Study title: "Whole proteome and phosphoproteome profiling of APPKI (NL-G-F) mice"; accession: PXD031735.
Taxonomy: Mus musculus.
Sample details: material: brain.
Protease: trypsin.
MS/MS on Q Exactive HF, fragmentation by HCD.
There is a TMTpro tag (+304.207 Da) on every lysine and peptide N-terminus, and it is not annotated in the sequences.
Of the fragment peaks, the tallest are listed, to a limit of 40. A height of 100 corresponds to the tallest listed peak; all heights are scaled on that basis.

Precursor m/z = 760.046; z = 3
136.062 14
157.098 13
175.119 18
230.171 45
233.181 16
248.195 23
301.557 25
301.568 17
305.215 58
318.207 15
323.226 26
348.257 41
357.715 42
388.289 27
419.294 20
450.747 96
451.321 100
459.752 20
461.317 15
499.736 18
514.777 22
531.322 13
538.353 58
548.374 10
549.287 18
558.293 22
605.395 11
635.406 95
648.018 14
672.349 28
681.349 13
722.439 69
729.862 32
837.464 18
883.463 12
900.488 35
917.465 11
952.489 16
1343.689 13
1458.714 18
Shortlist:
- RSPS[Phospho]ADQSLDDSPSK [0.90]
- RS[Phospho]PSADQSLDDSPSK [0.05]
Positional isomers that this scan does not fully resolve.
Mods: phosphorylation on S4
Formula: C79[13C]14H155N22[15N]4O37P
Theoretical neutral mass: 2277.1135 Da
Share of listed intensity explained: 67%
Bond coverage: 8 of 14
Protein match: Potassium voltage-gated channel subfamily KQT member 2 (Kcnq2, Q9Z351)
Measured neutral mass: 2277.116 Da
Residues whose order the peaks leave open: S2-D6, Q7-L9
Identified fragments, assuming the first:
- cleaved tag, 305.22
- y(3)++, 318.21
- b(4)-H3PO4++, 357.72
- b(6)-H3PO4++, 450.75
- y(1), 451.32
- b(1), 461.32
- b(6)++, 499.74
- b(7)-H3PO4++, 514.78
- b(2)-NH3, 531.32
- y(2), 538.35
- b(8)-H3PO4++, 558.29
- y(3), 635.41
- b(10)-H3PO4++, 672.35
- y(4), 722.44
- b(11)-H3PO4++, 729.86
- y(5), 837.46
- b(6)-H3PO4, 900.49
- y(6), 952.49
- b(10)-H3PO4, 1343.69
- b(11)-H3PO4, 1458.71